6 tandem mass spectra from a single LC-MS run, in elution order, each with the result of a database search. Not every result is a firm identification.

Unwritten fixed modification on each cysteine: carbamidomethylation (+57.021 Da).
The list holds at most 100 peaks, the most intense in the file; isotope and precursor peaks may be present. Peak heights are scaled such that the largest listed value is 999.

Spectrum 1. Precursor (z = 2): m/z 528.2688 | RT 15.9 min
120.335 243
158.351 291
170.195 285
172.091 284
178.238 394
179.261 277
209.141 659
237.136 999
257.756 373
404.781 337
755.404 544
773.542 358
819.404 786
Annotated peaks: 819.404 y8, 237.136 b2 +HV, 755.404 y8-CH4SO, 209.141 a2
Top hit: HVPQAAASM(ox)K
Conf.: tentative
Alternative assignments: none
Precursor neutral mass: 1054.523 Da

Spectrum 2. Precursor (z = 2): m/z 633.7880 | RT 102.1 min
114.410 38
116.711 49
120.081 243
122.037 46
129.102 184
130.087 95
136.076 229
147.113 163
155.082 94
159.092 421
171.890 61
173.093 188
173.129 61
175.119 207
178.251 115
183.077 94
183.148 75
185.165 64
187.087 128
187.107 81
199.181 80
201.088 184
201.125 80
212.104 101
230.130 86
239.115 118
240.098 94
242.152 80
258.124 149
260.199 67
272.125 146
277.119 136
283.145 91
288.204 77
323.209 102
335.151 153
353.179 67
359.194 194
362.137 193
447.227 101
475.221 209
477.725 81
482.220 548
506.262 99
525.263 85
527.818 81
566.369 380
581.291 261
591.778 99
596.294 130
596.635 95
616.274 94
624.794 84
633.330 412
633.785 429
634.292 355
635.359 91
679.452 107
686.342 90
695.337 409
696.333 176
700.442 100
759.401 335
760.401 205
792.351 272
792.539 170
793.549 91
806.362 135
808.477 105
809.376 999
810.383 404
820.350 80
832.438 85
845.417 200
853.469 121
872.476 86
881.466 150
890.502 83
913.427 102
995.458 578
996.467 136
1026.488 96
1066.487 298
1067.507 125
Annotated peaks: 175.119 y1 +R, 335.151 y2 +C, 482.220 y3 +F, 581.291 y4 +V, 695.337 y5 +N, 809.376 y6 +N, 995.458 y7 +W, 1066.487 y8 +A, 201.088 b2 +EA, 272.125 b3 +A, 792.351 y6-NH3, 183.077 b2-H2O, 173.093 a2, 230.130 int. AW-CO, 258.124 int. AW, 120.081 immonium F, 159.092 immonium W, 810.383 y6+i, 996.467 y7+i
Top hit: EAAWNNVFCR
Conf.: confident
Alternative assignments: none
Elemental formula: C55H79N17O16S
Theoretical neutral mass: 1265.5611 Da
Matched intensity: 41%
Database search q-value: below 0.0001
Precursor neutral mass: 1265.561 Da

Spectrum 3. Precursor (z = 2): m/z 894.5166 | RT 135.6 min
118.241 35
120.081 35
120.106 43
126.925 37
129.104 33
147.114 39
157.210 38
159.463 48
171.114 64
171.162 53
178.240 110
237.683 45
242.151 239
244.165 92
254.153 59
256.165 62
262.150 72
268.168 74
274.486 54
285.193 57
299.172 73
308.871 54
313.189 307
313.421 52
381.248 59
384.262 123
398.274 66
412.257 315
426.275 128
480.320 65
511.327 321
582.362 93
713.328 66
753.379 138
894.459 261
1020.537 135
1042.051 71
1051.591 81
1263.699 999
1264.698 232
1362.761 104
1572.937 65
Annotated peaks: 147.114 y1 +K, 244.165 y2 +P, 511.327 y5 +PGL, 582.362 y6 +A, 1263.699 y12, 1362.761 y13 +V, 171.114 b2 +IG, 242.151 b3 +A, 426.275 b5 +LA, 129.104 y1-H2O, 398.274 a5, 256.165 int. ALA, 268.168 int. AVP, 313.189 int. GALA, 1264.698 y12+i
Top hit: IGALAVPDVIQEAPGLPK
Conf.: fairly confident
Alternative assignments: none
Elemental formula: C82H138N20O24
Theoretical neutral mass: 1787.0193 Da
Matched intensity: 56%
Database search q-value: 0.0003
Precursor neutral mass: 1787.019 Da

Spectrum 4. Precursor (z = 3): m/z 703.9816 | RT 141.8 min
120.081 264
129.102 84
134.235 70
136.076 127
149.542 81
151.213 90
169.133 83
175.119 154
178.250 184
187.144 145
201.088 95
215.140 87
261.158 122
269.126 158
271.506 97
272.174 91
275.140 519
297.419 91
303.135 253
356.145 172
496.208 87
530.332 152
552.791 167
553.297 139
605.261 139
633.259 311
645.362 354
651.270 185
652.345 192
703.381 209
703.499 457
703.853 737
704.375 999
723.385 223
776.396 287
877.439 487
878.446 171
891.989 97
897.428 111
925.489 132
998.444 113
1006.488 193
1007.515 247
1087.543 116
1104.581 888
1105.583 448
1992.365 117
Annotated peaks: 175.119 y1 +R, 530.332 y4 +ELL, 645.362 y5 +D, 776.396 y6 +M, 877.439 y7 +T, 1006.488 y8 +E, 201.088 b2 +EA, 496.208 b5-H2O, 356.145 int. PEE, 120.081 immonium F, 878.446 y7+i
Top hit: EASPEEFADGAETMDELLR
Conf.: fairly confident
Alternative assignments: none
Elemental formula: C88H136N22O36S
Theoretical neutral mass: 2108.9208 Da
Matched intensity: 23%
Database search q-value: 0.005
Precursor neutral mass: 2108.923 Da

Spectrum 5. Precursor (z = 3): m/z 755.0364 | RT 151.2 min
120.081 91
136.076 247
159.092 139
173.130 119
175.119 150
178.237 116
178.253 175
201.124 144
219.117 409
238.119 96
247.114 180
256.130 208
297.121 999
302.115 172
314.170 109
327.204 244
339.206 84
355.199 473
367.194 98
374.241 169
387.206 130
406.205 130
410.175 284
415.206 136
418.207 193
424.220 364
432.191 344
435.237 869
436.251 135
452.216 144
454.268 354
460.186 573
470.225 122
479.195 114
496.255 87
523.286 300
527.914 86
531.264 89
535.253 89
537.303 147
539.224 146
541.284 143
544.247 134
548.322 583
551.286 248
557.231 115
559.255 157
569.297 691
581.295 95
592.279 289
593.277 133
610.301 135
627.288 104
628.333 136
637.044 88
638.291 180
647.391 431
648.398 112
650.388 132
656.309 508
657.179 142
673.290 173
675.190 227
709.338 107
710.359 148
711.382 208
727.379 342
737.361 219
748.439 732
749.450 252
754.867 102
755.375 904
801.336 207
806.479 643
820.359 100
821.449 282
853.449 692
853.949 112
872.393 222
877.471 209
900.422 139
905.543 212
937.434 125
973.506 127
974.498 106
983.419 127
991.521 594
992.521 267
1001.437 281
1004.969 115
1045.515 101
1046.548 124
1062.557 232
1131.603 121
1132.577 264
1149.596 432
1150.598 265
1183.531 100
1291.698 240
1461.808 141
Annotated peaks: 175.119 y1 +R, 435.237 y3 +PY, 548.322 y4 +L, 647.391 y5 +V, 748.439 y6 +T, 877.471 y7 +E, 991.521 y8 +N, 496.255 y8(2+), 1062.557 y9 +A, 1149.596 y10 +S, 247.114 b2 +M(ox)V, 410.175 b3 +Y, 610.301 b5 +SI, 872.393 b7 +FD, 1001.437 b8 +E, 418.207 y3-NH3, 973.506 y8-H2O, 1045.515 y9-NH3, 1131.603 y10-H2O, 1132.577 y10-NH3, 479.195 b4-H2O, 592.279 b5-H2O, 937.434 b8-CH4SO, 983.419 b8-H2O, 1183.531 b10-H2O, 219.117 a2, 120.081 immonium F, 136.076 immonium Y, 593.277 b5-H2O+i, 648.398 y5+i, 992.521 y8+i, 1150.598 y10+i
Top hit: M(ox)VYSIFDELSANETVLPYR
Conf.: confident
Alternative assignments: none
Elemental formula: C102H155N23O33S
Theoretical neutral mass: 2262.0878 Da
Matched intensity: 36%
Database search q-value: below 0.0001
Precursor neutral mass: 2262.087 Da

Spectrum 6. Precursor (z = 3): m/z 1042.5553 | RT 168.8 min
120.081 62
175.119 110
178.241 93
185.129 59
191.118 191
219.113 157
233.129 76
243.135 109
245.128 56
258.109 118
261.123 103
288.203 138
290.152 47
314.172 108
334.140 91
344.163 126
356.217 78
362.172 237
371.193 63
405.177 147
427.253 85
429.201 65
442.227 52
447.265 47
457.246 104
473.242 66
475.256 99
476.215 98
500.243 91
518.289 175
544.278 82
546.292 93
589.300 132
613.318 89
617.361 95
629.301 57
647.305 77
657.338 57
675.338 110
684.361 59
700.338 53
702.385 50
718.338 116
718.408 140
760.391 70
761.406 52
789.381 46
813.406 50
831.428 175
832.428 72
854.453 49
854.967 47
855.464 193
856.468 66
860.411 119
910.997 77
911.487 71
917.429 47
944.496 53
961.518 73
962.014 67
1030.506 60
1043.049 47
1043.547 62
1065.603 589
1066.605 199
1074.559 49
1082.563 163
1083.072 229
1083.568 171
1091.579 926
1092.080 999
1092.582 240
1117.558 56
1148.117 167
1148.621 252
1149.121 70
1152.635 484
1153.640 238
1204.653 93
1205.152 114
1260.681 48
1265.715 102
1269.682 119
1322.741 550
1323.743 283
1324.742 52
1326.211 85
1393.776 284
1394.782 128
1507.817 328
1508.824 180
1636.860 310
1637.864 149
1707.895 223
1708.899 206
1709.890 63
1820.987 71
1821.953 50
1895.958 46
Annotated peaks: 175.119 y1 +R, 288.203 y2 +L, 518.289 y4 +TE, 617.361 y5 +V, 718.408 y6 +T, 855.464 y7 +H, 1065.603 y9 +PI, 1152.635 y10 +S, 1265.715 y11 +L, 1322.741 y12 +G, 1393.776 y13 +A, 1507.817 y14 +N, 1636.860 y15 +E, 1707.895 y16 +A, 854.453 y16(2+), 1820.987 y17 +L, 910.997 y17(2+), 961.518 y18(2+) +T, 1091.579 y20(2+) +PY, 1148.117 y21(2+) +I, 1204.653 y22(2+) +L, 219.113 b2 +AF, 290.152 b3 +A, 405.177 b4 +D, 476.215 b5 +A, 589.300 b6 +L, 718.338 b7 +E, 831.428 b8 +L, 944.496 b9 +I, 1082.563 y20-H2O(2+), 1260.681 y23-NH3(2+), 700.338 b7-H2O, 813.406 b8-H2O, 191.118 a2, 185.129 int. AL, 233.129 int. PY-CO, 243.135 int. LE, 258.109 int. ADA, 261.123 int. PY, 314.172 int. ALE, 334.140 int. FAD, 344.163 int. PYT-H2O, 356.217 int. LEL, 362.172 int. PYT, 371.193 int. ADAL, 427.253 int. ALEL, 475.256 int. IPYT, 546.292 int. PYTLA, 675.338 int. PYTLAE, 120.081 immonium F, 832.428 b8+i, 856.468 y7+i, 962.014 y18(2+)+i, 1066.605 y9+i, 1083.072 y20-H2O(2+)+i, 1083.568 y20-H2O(2+)+2i, 1092.080 y20(2+)+i, 1092.582 y20(2+)+2i, 1148.621 y21(2+)+i, 1149.121 y21(2+)+2i, 1153.640 y10+i, 1205.152 y22(2+)+i, 1323.743 y12+i, 1324.742 y12+2i, 1394.782 y13+i, 1508.824 y14+i, 1637.864 y15+i, 1708.899 y16+i, 1709.890 y16+2i
Top hit: AFADALELIPYTLAENAGLSPIHTVTELR
Conf.: confident
Alternative assignments: none
Elemental formula: C142H225N35O44
Theoretical neutral mass: 3124.6445 Da
Matched intensity: 85%
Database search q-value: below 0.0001
Precursor neutral mass: 3124.644 Da

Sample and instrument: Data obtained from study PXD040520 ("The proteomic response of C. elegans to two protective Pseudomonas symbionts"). Sample organism: Caenorhabditis elegans. The sample: material: whole body; genotype: wild type; treatment: Escherichia coli OP50 (control); time: 12 h post L4 (young adult); medium: peptone-free medium plates. Protease: trypsin. How were the spectra acquired? On Orbitrap Fusion Lumos, using HCD.